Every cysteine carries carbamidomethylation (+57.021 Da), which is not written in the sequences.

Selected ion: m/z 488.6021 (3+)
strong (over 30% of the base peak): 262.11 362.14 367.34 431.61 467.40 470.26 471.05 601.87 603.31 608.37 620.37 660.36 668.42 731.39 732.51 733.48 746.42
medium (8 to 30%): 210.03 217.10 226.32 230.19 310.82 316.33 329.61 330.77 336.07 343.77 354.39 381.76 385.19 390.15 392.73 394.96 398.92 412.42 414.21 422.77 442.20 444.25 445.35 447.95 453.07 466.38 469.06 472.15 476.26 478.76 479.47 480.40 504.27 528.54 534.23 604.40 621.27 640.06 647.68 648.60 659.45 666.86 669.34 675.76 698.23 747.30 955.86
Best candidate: RFEAVGALEESKK, 0.99
Modifications: none
Chemical formula: C64H106N18O21
Calculated mass: 1462.7780 Da
Bond coverage: 8 of 12
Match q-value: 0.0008
Measured neutral mass: 1462.784 Da
Order taken from the database: R1-E3, S11-K12
Fragment ions:
217.10	b3++
310.82	y5++
330.77	b6++
362.14	y3+
367.34	y6++
431.61	y8++
476.26	a4+
504.27	b4+
603.31	b5+
604.40	b5+ 13C
620.37	y5+
621.27	y5+ 13C
659.45	b12++
660.36	b6+
731.39	b7+
732.51	b7+ 13C
733.48	y6+

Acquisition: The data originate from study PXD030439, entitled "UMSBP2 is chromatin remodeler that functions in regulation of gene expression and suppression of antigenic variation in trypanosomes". The analysed material came from Trypanosoma brucei. The study examines whether the Trypanosoma brucei zinc-finger protein UMSBP2 acts as a chromatin remodeler. Proteins binding UMSBP2 were captured from cell lysate on an affinity column carrying UMSBP2, eluted with high salt, separated by SDS-PAGE, and gel bands were identified by LC-MS/MS. Proteins were cut into peptides with trypsin. For these measurements the instrument was LTQ Orbitrap and fragmentation was done by CID. Fragment m/z values are accurate only to about 0.5.